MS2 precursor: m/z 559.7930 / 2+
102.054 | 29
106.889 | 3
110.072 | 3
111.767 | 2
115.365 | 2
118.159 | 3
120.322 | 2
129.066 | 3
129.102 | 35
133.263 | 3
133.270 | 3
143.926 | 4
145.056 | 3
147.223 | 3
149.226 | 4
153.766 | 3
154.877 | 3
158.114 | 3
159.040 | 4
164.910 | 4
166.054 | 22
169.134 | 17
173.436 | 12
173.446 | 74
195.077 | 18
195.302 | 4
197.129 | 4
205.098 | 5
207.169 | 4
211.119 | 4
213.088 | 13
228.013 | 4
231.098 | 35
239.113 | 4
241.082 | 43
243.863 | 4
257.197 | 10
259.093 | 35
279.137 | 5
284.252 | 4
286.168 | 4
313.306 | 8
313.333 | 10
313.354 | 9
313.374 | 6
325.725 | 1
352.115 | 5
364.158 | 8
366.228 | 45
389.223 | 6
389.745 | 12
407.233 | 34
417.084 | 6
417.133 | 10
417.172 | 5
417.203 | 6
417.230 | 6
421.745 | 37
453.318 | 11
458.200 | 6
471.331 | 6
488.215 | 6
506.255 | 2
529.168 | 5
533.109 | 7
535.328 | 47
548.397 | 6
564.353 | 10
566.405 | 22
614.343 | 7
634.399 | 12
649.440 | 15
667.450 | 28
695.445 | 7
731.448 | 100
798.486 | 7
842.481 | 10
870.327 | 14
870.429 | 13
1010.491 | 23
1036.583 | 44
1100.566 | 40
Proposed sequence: EEEPVKKIM[Oxidation] [99%]
Elemental formula: C48H83N11O17S
Calculated mass: 1117.5689 Da
Share of listed intensity explained: 50%
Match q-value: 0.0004
Protein match: Heterogeneous nuclear ribonucleoprotein D0 (HNRNPD, Q14103)
Residues the ladder does not order: none
Ion assignments: 731.448: y6; 535.328: y4; 366.228: y6++; 241.082: b2-H2O; 421.745: y7-H2O++; 259.093: b2; 231.098: a2; 407.233: y3; 102.054: a1; 667.450: y6-CH4SO; 166.054: y1; 566.405: internal-PVKKI; 169.134: internal-PV-CO; 634.399: y5; 453.318: internal-PVKK; 257.197: internal-KK; 842.481: y7-H2O; 389.223: y3-H2O; 471.331: y4-CH4SO; 279.137: y2; 197.129: internal-PV

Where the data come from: The sample was prepared from Homo sapiens. Enzyme field: none; sample not digested. Acquisition was done on Orbitrap Fusion.